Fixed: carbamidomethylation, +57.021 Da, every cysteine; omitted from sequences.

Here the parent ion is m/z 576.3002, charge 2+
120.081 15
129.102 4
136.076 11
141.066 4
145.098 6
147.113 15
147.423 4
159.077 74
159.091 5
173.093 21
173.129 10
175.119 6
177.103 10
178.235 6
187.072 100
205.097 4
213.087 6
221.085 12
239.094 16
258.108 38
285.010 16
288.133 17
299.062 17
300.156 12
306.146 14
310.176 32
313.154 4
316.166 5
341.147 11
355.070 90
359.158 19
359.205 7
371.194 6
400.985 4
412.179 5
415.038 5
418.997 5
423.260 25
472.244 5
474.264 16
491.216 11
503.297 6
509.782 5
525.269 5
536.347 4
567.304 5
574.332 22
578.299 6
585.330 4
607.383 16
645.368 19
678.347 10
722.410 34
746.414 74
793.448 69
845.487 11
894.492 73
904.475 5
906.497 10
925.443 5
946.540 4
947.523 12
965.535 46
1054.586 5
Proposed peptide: DAATADAILYK, probability 99%
Mods: none; Monoisotopic mass: 1150.5870 Da; Share of listed intensity explained: 58%; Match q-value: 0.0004; Neutral mass: 1150.586 Da
Ion assignments:
187.072 b2
159.077 a2
894.492 y8
793.448 y7
965.535 y9
258.108 b3
722.410 y6
310.176 y2
423.260 y3
173.093 int. AT
359.158 b4
474.264 y9-H2O 2+
607.383 y5
147.113 y1
947.523 y9-H2O
300.156 int. DAI
341.147 b4-H2O
136.076 imm(Y)
371.194 int. ADAI
145.098 int. AT-CO
567.304 precursor-H2O 2+
412.179 b5-H2O
509.782 y10-H2O 2+
536.347 y4
129.102 y1-H2O

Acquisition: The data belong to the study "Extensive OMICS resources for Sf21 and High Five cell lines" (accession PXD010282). The study's record names Spodoptera frugiperda and Trichoplusia ni. Recorded for this sample: strain: High Five; material: cells; extract: tryptic peptides, high pH reversed-phase prefractionated; method: MaxQuant Andromeda peak list, HCD FTMS. The enzyme used for digestion was trypsin. Note that fragments of known charge are reported as if singly charged.